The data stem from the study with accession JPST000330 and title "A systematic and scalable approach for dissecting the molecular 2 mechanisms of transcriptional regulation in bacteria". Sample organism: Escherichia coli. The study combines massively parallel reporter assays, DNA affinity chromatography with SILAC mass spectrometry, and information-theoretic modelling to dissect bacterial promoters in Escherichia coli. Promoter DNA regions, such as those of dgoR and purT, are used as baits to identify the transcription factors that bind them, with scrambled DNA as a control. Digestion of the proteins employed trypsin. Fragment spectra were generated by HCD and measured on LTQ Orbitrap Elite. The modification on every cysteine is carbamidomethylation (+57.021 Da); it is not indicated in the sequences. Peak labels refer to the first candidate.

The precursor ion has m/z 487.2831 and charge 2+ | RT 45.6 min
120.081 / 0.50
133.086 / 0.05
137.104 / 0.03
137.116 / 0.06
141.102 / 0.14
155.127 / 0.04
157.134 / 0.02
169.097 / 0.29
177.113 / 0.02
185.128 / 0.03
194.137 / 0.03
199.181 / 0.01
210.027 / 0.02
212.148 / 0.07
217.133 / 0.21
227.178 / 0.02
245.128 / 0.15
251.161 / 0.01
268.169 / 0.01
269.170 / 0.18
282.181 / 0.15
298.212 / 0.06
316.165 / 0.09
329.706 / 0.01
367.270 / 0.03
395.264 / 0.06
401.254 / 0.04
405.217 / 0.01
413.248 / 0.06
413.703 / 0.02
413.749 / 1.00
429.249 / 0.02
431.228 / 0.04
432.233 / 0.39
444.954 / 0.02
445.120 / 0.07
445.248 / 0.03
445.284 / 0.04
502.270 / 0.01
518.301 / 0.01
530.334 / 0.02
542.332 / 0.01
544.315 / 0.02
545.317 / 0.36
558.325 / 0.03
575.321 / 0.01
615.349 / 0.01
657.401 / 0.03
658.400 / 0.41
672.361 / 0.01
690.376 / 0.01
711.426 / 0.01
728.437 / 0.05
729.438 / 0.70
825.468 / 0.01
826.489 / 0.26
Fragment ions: y8++ 413.749; y7+ 729.438; imm F 120.081; y6+ 658.400; y4+ 432.233; y5+ 545.317; internal PA 169.097; y8+ 826.489; a2+ 217.133; y3+ 269.170; internal PAI 282.181; b2+ 245.128; internal PA-CO 141.102; b3+ 316.165; y2+ 212.148; internal PAII 395.264; internal AII 298.212; y1-H2O+ 137.116; y1+ 155.127; a4+ 401.254; internal PAIIY 558.325; y2-H2O+ 194.137; internal AI 185.128; b4+ 429.249; internal AI-CO 157.134; internal II 227.178; b5+ 542.332; internal PAIIYG 615.349; internal II-CO 199.181; y6++ 329.706; y3-H2O+ 251.161
Putative peptide: FPAIIYGGK(+8)
Confidence: 99%
Molecular formula: C42[13C]6H72N8[15N]2O11 | Theoretical neutral mass: 972.5524 Da | Precursor error: -0.8 ppm | From protein: Large ribosomal subunit protein bL25 (rplY, Q8XE69) | Observed mass: 972.552 Da | Order taken from the database: none